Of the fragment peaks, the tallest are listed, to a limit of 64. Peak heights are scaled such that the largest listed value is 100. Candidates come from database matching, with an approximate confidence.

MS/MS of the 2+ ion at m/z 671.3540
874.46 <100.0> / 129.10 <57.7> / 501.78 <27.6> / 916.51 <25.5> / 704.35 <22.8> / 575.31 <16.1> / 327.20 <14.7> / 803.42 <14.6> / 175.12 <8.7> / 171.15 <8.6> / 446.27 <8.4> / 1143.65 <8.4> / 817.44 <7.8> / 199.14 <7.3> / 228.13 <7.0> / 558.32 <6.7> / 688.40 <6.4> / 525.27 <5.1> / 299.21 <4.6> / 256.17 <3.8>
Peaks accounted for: y1 = 175.12, y4 = 446.27, y5 = 575.31, y6 = 704.35, y7 = 817.44, y8 = 874.46, y9 2+ = 501.78, y10 2+ = 558.32, b5 = 525.27, int(LKG) = 299.21
Possible peptides:
1. [-17.0265]-QDLKGLEETVAR	0.99
Modifications: cyclisation to pyroglutamate on the N-terminus
Error: -0.1 ppm
Bond coverage: 8 of 11
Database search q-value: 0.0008
Precursor neutral mass: 1340.693 Da

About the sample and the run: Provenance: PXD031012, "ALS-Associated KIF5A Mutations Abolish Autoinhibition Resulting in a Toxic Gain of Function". Sample species: Homo sapiens. The study asks how ALS-linked KIF5A mutations causing exon 27 skipping alter the motor protein's function and interactions. V5-tagged wild-type KIF5A or the ALS mutant lacking exon 27 was expressed in a neuroblastoma cell line, immunoprecipitated, and its interacting proteins were identified by LC-MS/MS. Experimental condition: strain: SK-N-AS; material: cell lysate; genotype: V5-KIF5A wild type; treatment: anti-V5 immunoprecipitation; time: 24 h after transfection; extract: V5 immunoprecipitate eluate; method: nanoLC C18, positive mode, DDA, Q Exactive. Proteins were proteolysed with trypsin.